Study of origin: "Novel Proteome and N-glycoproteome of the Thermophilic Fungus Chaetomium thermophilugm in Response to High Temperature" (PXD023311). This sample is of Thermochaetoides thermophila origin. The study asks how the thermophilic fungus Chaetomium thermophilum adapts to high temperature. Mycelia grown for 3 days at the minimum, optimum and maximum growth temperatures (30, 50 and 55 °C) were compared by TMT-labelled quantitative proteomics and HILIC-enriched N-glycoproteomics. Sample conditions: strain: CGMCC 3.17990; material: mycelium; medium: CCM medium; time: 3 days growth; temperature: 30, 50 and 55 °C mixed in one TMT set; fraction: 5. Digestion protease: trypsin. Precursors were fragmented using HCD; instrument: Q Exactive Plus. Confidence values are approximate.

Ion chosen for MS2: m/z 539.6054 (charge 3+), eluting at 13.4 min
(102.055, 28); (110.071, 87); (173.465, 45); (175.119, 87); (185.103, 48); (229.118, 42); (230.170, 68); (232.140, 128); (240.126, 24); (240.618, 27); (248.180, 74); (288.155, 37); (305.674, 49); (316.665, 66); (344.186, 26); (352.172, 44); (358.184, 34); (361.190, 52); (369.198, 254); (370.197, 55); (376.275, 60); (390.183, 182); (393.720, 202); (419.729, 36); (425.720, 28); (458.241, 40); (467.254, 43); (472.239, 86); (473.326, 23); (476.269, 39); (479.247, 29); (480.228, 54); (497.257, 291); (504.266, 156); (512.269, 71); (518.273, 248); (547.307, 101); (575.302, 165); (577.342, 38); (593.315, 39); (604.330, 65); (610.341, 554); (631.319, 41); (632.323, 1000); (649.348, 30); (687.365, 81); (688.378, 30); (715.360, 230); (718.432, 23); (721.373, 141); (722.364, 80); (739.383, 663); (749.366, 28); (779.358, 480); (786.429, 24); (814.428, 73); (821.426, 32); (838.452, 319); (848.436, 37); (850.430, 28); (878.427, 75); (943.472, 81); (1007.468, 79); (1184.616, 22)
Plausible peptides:
1. [+229.1629]-Q[-17.0265]YAGM[+15.9949]VELQHGR: 75%
Marked peaks: 632.323 is b4, 739.383 is y6, 610.341 is y5, 779.358 is b5, 838.452 is y7, 497.257 is y4, 369.198 is y3, 518.273 is prec-CH4SO^3+, 715.360 is b5-CH4SO, 575.302 is b3, 504.266 is b2, 721.373 is y6-H2O, 232.140 is y2, 547.307 is a3, 175.119 is y1, 110.071 is immonium H, 943.472 is b7-CH4SO, 1007.468 is b7, 878.427 is b6, 814.428 is b6-CH4SO, 230.170 is tag ion, 604.330 is a4, 370.197 is y6^2+, 480.228 is y4-NH3, 361.190 is y6-H2O^2+, 305.674 is y5^2+, 185.103 is y3^2+, 352.172 is y3-NH3, 229.118 is internal VE, 476.269 is a2, 593.315 is y5-NH3, 419.729 is y7^2+, 821.426 is y7-NH3, 479.247 is y4-H2O, 850.430 is a6, 102.055 is immonium E, 240.618 is y4-NH3^2+, 1184.616 is b9-CH4SO